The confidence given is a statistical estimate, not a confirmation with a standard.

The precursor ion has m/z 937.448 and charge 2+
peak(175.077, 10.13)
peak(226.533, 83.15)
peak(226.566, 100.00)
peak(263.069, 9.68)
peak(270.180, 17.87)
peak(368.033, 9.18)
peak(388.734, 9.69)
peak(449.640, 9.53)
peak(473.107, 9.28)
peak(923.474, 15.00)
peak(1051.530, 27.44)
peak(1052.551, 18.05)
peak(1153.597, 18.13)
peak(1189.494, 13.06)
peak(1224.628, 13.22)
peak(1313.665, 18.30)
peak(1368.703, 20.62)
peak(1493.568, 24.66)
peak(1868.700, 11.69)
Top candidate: TADM[Oxidation]AGSATTSEFTGAVIK, possible
Measured neutral mass: 1872.881 Da
Annotated peaks:
peak(175.077, 10.13) = ?
peak(226.533, 83.15) = ?
peak(226.566, 100.00) = ?
peak(263.069, 9.68) = ?
peak(270.180, 17.87) = ?
peak(368.033, 9.18) = ?
peak(388.734, 9.69) = ?
peak(449.640, 9.53) = ?
peak(473.107, 9.28) = ?
peak(923.474, 15.00) = ?
peak(1051.530, 27.44) = ?
peak(1052.551, 18.05) = y10
peak(1153.597, 18.13) = y11
peak(1189.494, 13.06) = ?
peak(1224.628, 13.22) = y12
peak(1313.665, 18.30) = ?
peak(1368.703, 20.62) = y14
peak(1493.568, 24.66) = ?
peak(1868.700, 11.69) = ?

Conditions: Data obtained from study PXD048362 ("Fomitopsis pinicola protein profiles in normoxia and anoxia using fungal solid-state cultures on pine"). The sample under study is from Fomitopsis pinicola. Digested with trypsin. The experiment used Orbitrap Exploris 480 as its mass spectrometer.